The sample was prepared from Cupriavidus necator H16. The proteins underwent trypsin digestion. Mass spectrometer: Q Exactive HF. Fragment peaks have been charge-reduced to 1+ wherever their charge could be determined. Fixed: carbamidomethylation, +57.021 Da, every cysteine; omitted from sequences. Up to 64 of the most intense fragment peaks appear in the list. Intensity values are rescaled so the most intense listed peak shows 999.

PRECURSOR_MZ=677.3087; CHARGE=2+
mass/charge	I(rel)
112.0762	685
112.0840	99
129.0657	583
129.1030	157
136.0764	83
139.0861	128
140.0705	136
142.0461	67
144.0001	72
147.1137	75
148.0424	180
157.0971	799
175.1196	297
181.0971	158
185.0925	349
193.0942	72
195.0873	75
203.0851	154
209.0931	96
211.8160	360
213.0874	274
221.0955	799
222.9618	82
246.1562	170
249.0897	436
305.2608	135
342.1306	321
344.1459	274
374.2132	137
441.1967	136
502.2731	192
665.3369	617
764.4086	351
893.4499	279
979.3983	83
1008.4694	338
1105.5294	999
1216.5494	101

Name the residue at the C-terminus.
R (arginine).

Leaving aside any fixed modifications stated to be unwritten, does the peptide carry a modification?
Yes. Modification(s): oxidation on M1.

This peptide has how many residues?
The peptide is 11 residues long.

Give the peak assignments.
175.1196 y1, 246.1562 y2, 374.2132 y3, 502.2731 y4, 665.3369 y5, 764.4086 y6, 893.4499 y7, 1008.4694 y8, 1105.5294 y9, 249.0897 b2, 185.0925 b2-CH4SO, 221.0955 a2, 213.0874 int. PD, 342.1306 int. PDE, 344.1459 int. DEV, 441.1967 int. PDEV, 136.0764 imm Y

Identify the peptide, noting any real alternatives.
1. M(ox)TPDEVYQQAR (secure)